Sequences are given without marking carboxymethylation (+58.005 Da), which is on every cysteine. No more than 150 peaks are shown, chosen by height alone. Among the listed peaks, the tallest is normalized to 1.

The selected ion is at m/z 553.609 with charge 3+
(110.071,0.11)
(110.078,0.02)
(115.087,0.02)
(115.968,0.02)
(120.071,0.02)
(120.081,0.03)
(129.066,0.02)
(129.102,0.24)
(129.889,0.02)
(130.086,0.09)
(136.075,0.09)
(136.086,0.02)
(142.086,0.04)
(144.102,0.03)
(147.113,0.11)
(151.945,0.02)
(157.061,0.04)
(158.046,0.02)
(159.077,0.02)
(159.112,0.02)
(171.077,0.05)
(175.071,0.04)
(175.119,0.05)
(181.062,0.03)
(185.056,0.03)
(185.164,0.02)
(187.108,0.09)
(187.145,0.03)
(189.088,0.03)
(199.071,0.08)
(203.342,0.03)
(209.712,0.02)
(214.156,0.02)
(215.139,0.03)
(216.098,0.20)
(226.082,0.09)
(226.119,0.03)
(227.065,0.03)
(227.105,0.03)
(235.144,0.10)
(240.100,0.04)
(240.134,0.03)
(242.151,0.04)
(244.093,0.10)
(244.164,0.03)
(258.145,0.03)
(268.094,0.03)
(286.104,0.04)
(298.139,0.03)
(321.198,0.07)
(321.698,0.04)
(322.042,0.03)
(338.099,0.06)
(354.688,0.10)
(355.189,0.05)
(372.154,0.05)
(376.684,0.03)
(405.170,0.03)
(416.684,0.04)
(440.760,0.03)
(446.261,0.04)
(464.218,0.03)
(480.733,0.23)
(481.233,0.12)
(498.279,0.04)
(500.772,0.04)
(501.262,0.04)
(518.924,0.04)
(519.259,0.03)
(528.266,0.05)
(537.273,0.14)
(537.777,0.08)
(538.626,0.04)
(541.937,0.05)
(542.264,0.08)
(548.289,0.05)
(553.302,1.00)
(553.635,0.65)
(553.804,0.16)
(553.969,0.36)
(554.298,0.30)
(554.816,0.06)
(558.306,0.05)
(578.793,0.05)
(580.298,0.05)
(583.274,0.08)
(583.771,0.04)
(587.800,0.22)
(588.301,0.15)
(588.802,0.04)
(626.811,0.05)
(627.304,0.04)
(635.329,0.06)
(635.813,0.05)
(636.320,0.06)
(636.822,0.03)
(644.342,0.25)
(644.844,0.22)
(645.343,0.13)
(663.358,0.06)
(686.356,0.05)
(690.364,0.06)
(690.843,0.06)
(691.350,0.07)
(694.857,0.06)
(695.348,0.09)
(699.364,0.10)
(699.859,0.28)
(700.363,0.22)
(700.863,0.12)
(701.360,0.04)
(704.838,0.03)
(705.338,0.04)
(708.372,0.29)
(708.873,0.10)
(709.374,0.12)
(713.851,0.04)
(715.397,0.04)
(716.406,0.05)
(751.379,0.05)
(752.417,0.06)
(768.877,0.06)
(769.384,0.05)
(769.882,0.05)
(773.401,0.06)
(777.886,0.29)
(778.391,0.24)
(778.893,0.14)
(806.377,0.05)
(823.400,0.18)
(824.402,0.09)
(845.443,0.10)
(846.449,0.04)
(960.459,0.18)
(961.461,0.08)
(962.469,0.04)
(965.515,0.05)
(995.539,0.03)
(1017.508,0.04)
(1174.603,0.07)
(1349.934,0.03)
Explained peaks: 147.11 is y1 | 708.37 is y5 | 354.69 is y5++ | 823.40 is y6 | 960.46 is y7 | 480.73 is y7++ | 537.27 is y8++ | 1174.60 is y9 | 587.80 is y9++ | 644.34 is y10++ | 244.09 is b2 | 372.15 is b3 | 129.10 is y1-H2O | 130.09 is y1-NH3 | 258.15 is y2-H2O | 690.36 is y5-H2O | 691.35 is y5-NH3 | 806.38 is y6-NH3 | 528.27 is y8-H2O++ | 578.79 is y9-H2O++ | 699.86 is y11-NH3++ | 226.08 is b2-H2O | 227.07 is b2-NH3 | 216.10 is a2 | 187.15 is internal LT-CO | 214.16 is internal QL-CO | 215.14 is internal LT | 242.15 is internal QL | 110.07 is immonium H | 120.08 is immonium F | 355.19 is y5++ isotope | 481.23 is y7++ isotope | 537.78 is y8++ isotope | 588.30 is y9++ isotope | 588.80 is y9++ 2nd isotope | 644.84 is y10++ isotope | 645.34 is y10++ 2nd isotope | 700.36 is y11-NH3++ isotope | 700.86 is y11-NH3++ 2nd isotope | 701.36 is y11-NH3++ 3rd isotope | 709.37 is y5 isotope | 824.40 is y6 isotope | 961.46 is y7 isotope | 962.47 is y7 2nd isotope
Peptide call: NEQLTLHDERFEK
Assignment confidence: secure, 99%
Elemental formula: C71H111N21O25 | Monoisotopic mass: 1657.8060 Da | Intensity explained: 41% | Bonds covered: 8 of 12 | From protein: Protein LTV1 homolog (LTV1, Q96GA3) | Protein's organism: Homo sapiens | Measured neutral mass: 1657.805 Da | Order not fixed by the main ion series: N1-E2, E9-E12

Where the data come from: The sample under study is from Homo sapiens. Conditions of this sample: material: immortalized podocytes, streptavidin pulldown; treatment: BioID bait Cdc42; genotype: wild type. Protein digestion was performed with trypsin. Measured on Orbitrap Fusion.